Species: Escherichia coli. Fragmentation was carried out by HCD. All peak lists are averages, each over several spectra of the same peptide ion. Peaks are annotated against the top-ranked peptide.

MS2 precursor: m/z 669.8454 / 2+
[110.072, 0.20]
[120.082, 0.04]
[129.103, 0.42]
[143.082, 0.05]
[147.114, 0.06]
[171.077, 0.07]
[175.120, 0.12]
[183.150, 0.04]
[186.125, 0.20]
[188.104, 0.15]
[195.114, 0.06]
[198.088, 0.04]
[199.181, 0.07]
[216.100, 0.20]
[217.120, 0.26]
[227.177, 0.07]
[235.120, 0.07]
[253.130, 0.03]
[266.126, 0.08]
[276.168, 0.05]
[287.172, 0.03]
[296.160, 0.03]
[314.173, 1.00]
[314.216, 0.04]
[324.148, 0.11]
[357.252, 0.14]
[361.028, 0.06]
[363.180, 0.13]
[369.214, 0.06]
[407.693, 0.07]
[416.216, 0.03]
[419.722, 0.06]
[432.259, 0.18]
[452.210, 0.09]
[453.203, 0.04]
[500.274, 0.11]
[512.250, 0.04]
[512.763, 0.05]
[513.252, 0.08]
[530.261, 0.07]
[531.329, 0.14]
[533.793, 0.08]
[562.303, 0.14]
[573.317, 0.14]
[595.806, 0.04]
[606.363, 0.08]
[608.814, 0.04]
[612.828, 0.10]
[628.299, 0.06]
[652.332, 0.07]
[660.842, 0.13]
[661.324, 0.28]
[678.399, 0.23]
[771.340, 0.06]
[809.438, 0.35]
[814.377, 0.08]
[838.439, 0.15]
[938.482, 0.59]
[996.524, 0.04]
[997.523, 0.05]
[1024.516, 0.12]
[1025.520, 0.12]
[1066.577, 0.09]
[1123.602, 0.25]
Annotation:
y1 +R 175.120
y2 +T 276.168
y4 +GV 432.259
y5 +V 531.329
y6 +F 678.399
y7 +M 809.438
y8 +E 938.482
y9 +K 1066.577
y9²⁺ 533.793
y10 +G 1123.602
y10²⁺ 562.303
y11²⁺ +T 612.828
b2 +NT 216.100
b5 +GKE 530.261
b2-H2O 198.088
b5-H2O 512.250
a2 188.104
p-H2O²⁺ 660.842
int TGK 287.172
int TGKE 416.216
F immonium 120.082
Possible peptides:
- NTGKEMFVGVTR [confident, 99%]
Mods: none | Theoretical neutral mass: 1337.6762 Da | Bonds covered: 10 of 11